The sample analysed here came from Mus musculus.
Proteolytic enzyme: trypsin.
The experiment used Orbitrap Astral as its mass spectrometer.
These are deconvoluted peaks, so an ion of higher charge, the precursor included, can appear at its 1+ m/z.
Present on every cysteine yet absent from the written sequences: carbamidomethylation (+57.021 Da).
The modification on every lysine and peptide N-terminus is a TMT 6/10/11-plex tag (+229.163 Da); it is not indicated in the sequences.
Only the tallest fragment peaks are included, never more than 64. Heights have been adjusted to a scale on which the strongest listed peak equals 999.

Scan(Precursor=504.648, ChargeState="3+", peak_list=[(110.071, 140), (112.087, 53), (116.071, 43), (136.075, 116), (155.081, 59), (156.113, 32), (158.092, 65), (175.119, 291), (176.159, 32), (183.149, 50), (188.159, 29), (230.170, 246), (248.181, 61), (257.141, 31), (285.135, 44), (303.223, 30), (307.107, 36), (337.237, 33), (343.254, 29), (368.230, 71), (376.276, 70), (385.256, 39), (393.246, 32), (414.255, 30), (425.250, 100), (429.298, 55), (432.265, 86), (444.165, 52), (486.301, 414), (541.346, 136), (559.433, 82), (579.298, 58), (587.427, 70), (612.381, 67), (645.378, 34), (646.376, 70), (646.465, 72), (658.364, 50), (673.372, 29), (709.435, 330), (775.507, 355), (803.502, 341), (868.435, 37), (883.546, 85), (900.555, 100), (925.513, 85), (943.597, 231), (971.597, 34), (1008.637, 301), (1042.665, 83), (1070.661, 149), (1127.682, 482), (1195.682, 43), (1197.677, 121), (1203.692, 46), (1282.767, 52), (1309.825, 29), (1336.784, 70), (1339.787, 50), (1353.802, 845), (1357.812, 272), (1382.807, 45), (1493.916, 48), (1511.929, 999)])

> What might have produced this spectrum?
KSEPAVGPLR
Estimated probability: 0.99
Runners-up: none found

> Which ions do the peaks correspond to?
* 112.09 = immonium R-NH3
* 155.08 = internal-GP
* 158.09 = y1-NH3
* 175.12 = y1
* 230.17 = whole tag
* 368.23 = y3-NH3
* 385.26 = y3
* 393.25 = b3-H2O 2+
* 425.25 = y4-NH3
* 486.30 = b5 2+
* 541.35 = y5
* 559.43 = a1
* 587.43 = b1
* 612.38 = y6
* 646.47 = a2
* 709.44 = y7
* 775.51 = a3
* 803.50 = b3
* 900.56 = b4
* 925.51 = y9
* 943.60 = a5
* 971.60 = b5
* 1042.67 = a6
* 1070.66 = b6
* 1127.68 = b7
* 1511.93 = prec

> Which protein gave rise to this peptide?
Sorbin and SH3 domain-containing protein 2 (Sorbs2, Q3UTJ2), residues 338 to 347.

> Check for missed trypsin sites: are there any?
Yes; the enzyme missed 1, after K1.

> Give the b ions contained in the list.
b1, b3, b4, b5, b6 and b7.

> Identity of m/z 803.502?
m/z 803.502: b3, the first 3 residues (KSE), charge 1+.